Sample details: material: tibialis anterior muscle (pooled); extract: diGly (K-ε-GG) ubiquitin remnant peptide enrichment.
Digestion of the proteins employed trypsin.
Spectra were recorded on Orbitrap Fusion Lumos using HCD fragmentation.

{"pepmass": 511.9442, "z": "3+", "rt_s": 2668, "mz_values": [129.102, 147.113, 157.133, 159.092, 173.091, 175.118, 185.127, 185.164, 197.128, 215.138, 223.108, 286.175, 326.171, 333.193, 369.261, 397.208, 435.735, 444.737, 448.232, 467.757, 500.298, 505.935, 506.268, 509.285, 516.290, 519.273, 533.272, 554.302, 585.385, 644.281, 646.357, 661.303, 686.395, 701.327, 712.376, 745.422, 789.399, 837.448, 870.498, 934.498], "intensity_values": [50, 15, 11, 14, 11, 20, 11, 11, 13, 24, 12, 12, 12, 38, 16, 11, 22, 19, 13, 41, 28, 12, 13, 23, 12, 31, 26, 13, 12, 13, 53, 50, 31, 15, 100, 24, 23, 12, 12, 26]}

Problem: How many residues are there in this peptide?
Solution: Length: 12 residues.

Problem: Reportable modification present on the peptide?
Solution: No, none.

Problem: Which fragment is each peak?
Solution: 147.11 -> y1, 333.19 -> y2, 533.27 -> y4, 646.36 -> y5, 745.42 -> y6, 661.30 -> b5, 789.40 -> b6, 444.74 -> b7(2+), 129.10 -> y1-H2O, 223.11 -> y3-NH3(2+), 644.28 -> b5-NH3, 435.74 -> b7-H2O(2+), 505.94 -> precursor-H2O(3+), 506.27 -> precursor-NH3(3+), 159.09 -> immonium W

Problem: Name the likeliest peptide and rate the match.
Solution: QRNFDKVLAEWK [0.99]